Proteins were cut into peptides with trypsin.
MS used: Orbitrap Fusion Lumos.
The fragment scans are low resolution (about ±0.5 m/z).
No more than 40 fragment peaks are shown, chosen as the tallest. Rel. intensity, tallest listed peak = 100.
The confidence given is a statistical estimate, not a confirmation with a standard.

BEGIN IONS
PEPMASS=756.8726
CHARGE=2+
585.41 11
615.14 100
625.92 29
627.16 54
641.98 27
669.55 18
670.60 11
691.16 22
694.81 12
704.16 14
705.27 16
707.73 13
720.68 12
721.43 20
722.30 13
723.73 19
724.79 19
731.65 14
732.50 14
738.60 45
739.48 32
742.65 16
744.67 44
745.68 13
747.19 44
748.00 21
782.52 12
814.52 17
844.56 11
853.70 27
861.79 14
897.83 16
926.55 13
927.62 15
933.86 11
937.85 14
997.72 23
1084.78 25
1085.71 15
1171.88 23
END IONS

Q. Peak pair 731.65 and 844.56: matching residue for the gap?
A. Gap of 112.91 observed, consistent with residue mass 113.08 for leucine or isoleucine (L/I).

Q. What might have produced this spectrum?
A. VNQSSGSAIDM(ox)FIK, probability 99%

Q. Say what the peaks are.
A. 669.55: y5, 707.73: y13++, 731.65: b8, 782.52: y6, 844.56: b9, 853.70: y7, 997.72: y9, 1084.78: y10, 1085.71: y10 iso1, 1171.88: y11

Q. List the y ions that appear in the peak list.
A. y5, y6, y7, y9, y10, y11 and y13.

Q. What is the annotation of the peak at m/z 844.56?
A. The peak at m/z 844.56 is assigned to b9, which represents the first 9 residues (VNQSSGSAI), charge 1+.

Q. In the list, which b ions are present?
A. b8 and b9.

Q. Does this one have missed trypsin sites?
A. None.